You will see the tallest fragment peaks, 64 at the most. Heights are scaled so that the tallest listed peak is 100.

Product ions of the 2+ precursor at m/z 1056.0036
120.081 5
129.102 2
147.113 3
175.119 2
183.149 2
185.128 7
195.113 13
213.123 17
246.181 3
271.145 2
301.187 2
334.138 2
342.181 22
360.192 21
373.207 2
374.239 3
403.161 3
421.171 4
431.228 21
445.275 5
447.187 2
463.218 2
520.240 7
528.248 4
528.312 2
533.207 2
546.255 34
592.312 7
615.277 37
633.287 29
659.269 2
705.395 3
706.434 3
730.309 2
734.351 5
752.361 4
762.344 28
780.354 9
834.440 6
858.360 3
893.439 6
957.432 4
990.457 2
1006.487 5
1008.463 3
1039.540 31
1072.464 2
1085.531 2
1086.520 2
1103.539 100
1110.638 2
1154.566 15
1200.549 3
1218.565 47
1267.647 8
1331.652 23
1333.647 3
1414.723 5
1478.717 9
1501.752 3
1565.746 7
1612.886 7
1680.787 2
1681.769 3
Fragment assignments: {"y1 +K": 147.113, "y2 +V": 246.181, "y3 +Q": 374.239, "y4 +A": 445.275, "y5 +M(ox)": 592.312, "y6 +I": 705.395, "y7 +E": 834.440, "y9 +GD": 1006.487, "y10 +P": 1103.539, "y11 +D": 1218.565, "y12 +I": 1331.652, "y13 +F": 1478.717, "y14 +S": 1565.746, "y15 +D": 1680.787, "b2 +(+26)-VS": 213.123, "b3 +F": 360.192, "b4 +A": 431.228, "b5 +D": 546.255, "b6 +S": 633.287, "b7 +F": 780.354, "b8 +I": 893.439, "b9 +D": 1008.463, "y1-H2O": 129.102, "y5-CH4SO": 528.312, "y10-CH4SO": 1039.540, "y10-H2O": 1085.531, "y10-NH3": 1086.520, "y11-CH4SO": 1154.566, "y11-H2O": 1200.549, "y12-CH4SO": 1267.647, "y13-CH4SO": 1414.723, "y14-CH4SO": 1501.752, "b2-H2O": 195.113, "b3-H2O": 342.181, "b5-H2O": 528.248, "b6-H2O": 615.277, "b7-H2O": 762.344, "b9-H2O": 990.457, "a2": 185.128, "a7": 752.361, "internal FAD": 334.138, "internal SFAD": 421.171, "internal DSFI": 463.218, "internal PGDEIM(ox)": 659.269, "imm F": 120.081}
Candidates, best first:
1) (+26)-VSFADSFIDPGDEIM(ox)AQVK (strong, 90%)
Mods: an acetaldehyde adduct on the N-terminus and oxidation on M15; Mass error: -0.1 ppm; Matched intensity: 91%; Backbone bonds with an ion: 16 of 18; Residues the ladder does not order: V1-S2, G11-D12

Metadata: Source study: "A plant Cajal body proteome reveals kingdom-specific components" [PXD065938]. The specimen is from Nicotiana benthamiana. Recorded for this sample: material: leaf nuclear fractions and isolated Cajal bodies; extract: fluorescence-activated sorted nuclei and particles, crosslink reversed; method: label-free, Orbitrap Exploris 480, top20 HCD; pooled peak list. Digested with trypsin. Peaks come from MaxQuant's processed lists, in which most multiply charged fragments are given as 1+.